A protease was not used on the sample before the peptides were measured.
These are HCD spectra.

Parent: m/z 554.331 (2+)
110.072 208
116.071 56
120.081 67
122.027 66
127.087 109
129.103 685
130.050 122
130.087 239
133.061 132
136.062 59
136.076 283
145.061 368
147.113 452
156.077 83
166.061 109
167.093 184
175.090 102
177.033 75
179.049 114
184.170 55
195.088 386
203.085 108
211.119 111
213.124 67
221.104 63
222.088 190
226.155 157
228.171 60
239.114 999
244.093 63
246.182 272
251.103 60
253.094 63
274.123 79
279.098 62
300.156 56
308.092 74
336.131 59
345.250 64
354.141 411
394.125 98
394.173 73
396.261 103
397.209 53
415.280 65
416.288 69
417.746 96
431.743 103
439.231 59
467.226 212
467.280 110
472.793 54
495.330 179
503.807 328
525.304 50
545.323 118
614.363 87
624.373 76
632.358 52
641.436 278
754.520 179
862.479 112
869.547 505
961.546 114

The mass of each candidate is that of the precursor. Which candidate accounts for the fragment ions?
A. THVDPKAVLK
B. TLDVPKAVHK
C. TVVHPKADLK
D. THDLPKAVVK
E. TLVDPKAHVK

(D)
Count of matched b and y ions: 5 for A, 3 for B, 3 for C, 14 for D and 6 for E.

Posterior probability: 0.99
Marked peaks: 239.114 -> b2 | 129.103 -> y1-H2O | 869.547 -> y8 | 147.113 -> y1 | 354.141 -> b3 | 503.807 -> y9++ | 641.436 -> y6 | 246.182 -> y2 | 130.087 -> y1-NH3 | 467.226 -> b4 | 110.072 -> imm(H) | 495.330 -> int. PKAVV | 754.520 -> y7 | 226.155 -> int. PK | 545.323 -> precursor-H2O++ | 961.546 -> b9 | 862.479 -> b8 | 211.119 -> a2 | 396.261 -> int. PKAV | 431.743 -> b8++ | 416.288 -> y4 | 345.250 -> y3 | 221.104 -> b2-H2O | 253.094 -> int. HD | 228.171 -> y2-H2O | 439.231 -> a4 | 336.131 -> b3-H2O